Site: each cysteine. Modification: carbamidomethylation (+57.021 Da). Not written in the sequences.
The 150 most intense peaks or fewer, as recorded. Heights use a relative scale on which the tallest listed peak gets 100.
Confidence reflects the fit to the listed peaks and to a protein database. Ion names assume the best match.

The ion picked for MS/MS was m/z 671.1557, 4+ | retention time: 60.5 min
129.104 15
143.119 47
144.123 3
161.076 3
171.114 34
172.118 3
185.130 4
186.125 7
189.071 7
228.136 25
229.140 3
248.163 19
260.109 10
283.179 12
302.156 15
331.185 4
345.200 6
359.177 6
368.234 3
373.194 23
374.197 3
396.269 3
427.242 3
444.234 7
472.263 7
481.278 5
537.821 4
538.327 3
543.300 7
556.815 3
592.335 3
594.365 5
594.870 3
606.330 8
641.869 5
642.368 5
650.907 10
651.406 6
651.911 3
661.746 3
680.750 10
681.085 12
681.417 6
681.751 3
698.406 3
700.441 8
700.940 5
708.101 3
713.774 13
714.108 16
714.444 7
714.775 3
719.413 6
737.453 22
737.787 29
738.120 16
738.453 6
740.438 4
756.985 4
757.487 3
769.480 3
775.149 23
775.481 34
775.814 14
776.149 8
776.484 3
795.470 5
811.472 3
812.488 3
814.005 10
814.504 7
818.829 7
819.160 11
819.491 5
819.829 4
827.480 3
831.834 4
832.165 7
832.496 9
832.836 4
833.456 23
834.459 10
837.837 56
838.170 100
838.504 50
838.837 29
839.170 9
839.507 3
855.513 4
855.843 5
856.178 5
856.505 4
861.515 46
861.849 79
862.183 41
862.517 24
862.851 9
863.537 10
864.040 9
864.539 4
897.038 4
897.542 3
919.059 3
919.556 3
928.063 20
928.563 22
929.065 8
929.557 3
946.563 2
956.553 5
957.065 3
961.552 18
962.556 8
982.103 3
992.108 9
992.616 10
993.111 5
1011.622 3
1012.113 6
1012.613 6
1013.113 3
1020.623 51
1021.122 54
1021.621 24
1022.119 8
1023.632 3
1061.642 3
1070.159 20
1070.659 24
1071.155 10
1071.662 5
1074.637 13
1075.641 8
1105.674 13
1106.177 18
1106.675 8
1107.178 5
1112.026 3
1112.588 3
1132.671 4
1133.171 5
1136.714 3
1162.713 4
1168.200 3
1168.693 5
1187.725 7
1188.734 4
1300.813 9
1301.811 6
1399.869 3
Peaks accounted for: 129.104 (y1-H2O), 143.119 (a2), 144.123 (a2 13C), 161.076 (int. GM-CO), 171.114 (b2), 172.118 (b2 13C), 185.130 (int. LA), 186.125 (int. GK), 189.071 (int. GM), 228.136 (b3), 229.140 (b3 13C), 248.163 (y2), 260.109 (int. AGM), 302.156 (int. GML), 331.185 (a4), 359.177 (b4), 373.194 (int. AGML), 374.197 (int. AGML 13C), 472.263 (b5), 481.278 (y8++), 537.821 (y9++), 538.327 (y9++ 13C), 543.300 (b6), 594.365 (y10++), 594.870 (y10++ 13C), 606.330 (y5), 641.869 (b13++), 642.368 (b7), 650.907 (y11++), 651.406 (y11++ 13C), 651.911 (y11++ 13C2), 661.746 (y17+++), 680.750 (y18+++), 681.085 (y18+++ 13C), 681.417 (y18+++ 13C2), 681.751 (y18+++ 13C3), 700.441 (y12++), 700.940 (y12++ 13C), 713.774 (y19+++), 714.108 (y19+++ 13C), 714.444 (y19+++ 13C2), 714.775 (y19+++ 13C3), 719.413 (y6), 737.453 (y20+++), 737.787 (y20+++ 13C), 738.120 (y20+++ 13C2), 738.453 (y20+++ 13C3), 756.985 (y13++), 757.487 (y13++ 13C), 775.149 (y21+++), 775.481 (y21+++ 13C), 775.814 (y21+++ 13C2), 776.149 (y21+++ 13C3), 814.005 (y14++), 814.504 (y14++ 13C), 818.829 (y22+++), 819.160 (y22+++ 13C), 819.491 (y22+++ 13C2), 819.829 (y22+++ 13C3), 833.456 (y7), 834.459 (y7 13C), 837.837 (y23+++), 838.170 (y23+++ 13C), 838.504 (y23+++ 13C2), 838.837 (y23+++ 13C3), 861.515 (y24+++), 861.849 (y24+++ 13C), 862.183 (y24+++ 13C2), 862.517 (y24+++ 13C3), 863.537 (y15++), 864.040 (y15++ 13C), 864.539 (y15++ 13C2), 919.059 (y16-H2O++), 919.556 (y16-NH3++), 928.063 (y16++), 928.563 (y16++ 13C), 929.065 (y16++ 13C2), 961.552 (y8), 962.556 (y8 13C), 982.103 (b19++), 992.108 (y17++), 992.616 (y17++ 13C), 993.111 (y17++ 13C2), 1011.622 (y18-H2O++), 1012.113 (y18-NH3++), 1012.613 (y18-NH3++ 13C), 1013.113 (y18-NH3++ 13C2), 1020.623 (y18++), 1021.122 (y18++ 13C), 1021.621 (y18++ 13C2), 1022.119 (y18++ 13C3), 1061.642 (y19-NH3++), 1070.159 (y19++), 1070.659 (y19++ 13C), 1071.155 (y19++ 13C2), 1071.662 (y19++ 13C3), 1074.637 (y9), 1075.641 (y9 13C), 1105.674 (y20++), 1106.177 (y20++ 13C), 1106.675 (y20++ 13C2), 1107.178 (y20++ 13C3), 1187.725 (y10), 1188.734 (y10 13C), 1300.813 (y11), 1301.811 (y11 13C), 1399.869 (y12)
Peptide: VAGMLAVGKEVNLVLLLKNLSRDTK
Probability: 0.99
Competing matches: none
Modifications: none | Monoisotopic mass: 2680.5673 Da | Mass error: +9.8 ppm | Matched intensity: 89% | Cleavages seen: 21 of 24 | Source protein: Protein-glutamine gamma-glutamyltransferase E (TGM3, Q08188) | Residues: 489-513

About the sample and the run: The sample is from Homo sapiens. Enzyme: trypsin. Peptide fragmentation: HCD.